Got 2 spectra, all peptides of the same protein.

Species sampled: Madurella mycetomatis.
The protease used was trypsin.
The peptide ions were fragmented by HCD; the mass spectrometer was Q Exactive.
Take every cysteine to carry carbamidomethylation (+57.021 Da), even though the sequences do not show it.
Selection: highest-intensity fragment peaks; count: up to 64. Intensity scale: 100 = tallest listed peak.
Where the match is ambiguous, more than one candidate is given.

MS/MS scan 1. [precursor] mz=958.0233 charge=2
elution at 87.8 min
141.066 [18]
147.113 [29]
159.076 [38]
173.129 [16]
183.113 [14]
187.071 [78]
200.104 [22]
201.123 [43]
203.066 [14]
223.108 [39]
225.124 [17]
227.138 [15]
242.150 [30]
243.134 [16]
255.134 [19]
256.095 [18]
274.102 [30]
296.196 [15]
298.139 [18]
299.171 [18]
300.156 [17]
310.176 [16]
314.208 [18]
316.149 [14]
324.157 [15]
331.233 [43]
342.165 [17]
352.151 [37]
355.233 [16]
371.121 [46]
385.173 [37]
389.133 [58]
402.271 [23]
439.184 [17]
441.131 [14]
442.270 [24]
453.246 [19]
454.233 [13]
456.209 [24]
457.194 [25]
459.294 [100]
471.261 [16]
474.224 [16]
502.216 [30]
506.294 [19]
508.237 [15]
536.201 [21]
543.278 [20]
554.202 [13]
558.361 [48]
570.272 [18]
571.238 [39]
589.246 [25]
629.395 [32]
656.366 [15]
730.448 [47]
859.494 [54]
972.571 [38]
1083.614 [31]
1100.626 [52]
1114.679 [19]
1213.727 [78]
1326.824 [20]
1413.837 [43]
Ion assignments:
y1 +K: 147.113
y3 +AI: 331.233
y4 +A: 402.271
y5 +G: 459.294
y6 +V: 558.361
y7 +A: 629.395
y8 +T: 730.448
y9 +E: 859.494
y10 +L: 972.571
y11 +Q: 1100.626
y12 +L: 1213.727
y13 +I: 1326.824
y14 +S: 1413.837
b2 +GE: 187.071
b3 +S: 274.102
b4 +D: 389.133
b5 +I: 502.216
b6 +S: 589.246
y3-NH3: 314.208
y5-NH3: 442.270
y11-NH3: 1083.614
b3-H2O: 256.095
b4-H2O: 371.121
b6-H2O: 571.238
a2: 159.076
int(IS-CO): 173.129
int(IS-H2O): 183.113
int(GAA): 200.104
int(IS): 201.123
int(SD): 203.066
int(LE-H2O): 225.124
int(LQ): 242.150
int(LE): 243.134
int(SDI-H2O): 298.139
int(AVGA): 299.171
int(SDI): 316.149
int(ILQ): 355.233
Sequence: GESDISILQLETAVGAAIK
Certainty: 99%
Not ruled out: none close

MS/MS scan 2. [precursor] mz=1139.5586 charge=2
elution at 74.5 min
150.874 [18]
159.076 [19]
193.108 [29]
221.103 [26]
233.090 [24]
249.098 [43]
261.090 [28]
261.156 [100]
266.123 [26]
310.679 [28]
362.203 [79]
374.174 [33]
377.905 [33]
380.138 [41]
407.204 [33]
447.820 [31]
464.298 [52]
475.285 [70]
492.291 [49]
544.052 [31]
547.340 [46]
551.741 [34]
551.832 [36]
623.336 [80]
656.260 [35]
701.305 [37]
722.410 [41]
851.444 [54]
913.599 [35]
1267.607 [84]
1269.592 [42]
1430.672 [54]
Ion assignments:
y2 +NK: 261.156
y3 +T: 362.203
y4 +L: 475.285
b4: 492.291
b5 +M: 623.336
b6 +V: 722.410
b7 +E: 851.444
b11: 1267.607
b12 +Y: 1430.672
a4: 464.298
int(ME): 261.090
int(QH): 266.123
int(IME): 374.174
Sequence: ILQHMVESEAEYIMELTNK
Certainty: 99%
Not ruled out: none close

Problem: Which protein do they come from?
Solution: UTP--glucose-1-phosphate uridylyltransferase (MMYC01_210161, A0A175VPZ3).

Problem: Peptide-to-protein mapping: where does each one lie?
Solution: ILQHMVESEAEYIMELTNK (278-296), GESDISILQLETAVGAAIK (376-394).

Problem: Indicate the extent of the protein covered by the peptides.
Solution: The sequence coverage is 38 of 524 residues, equal to 7%.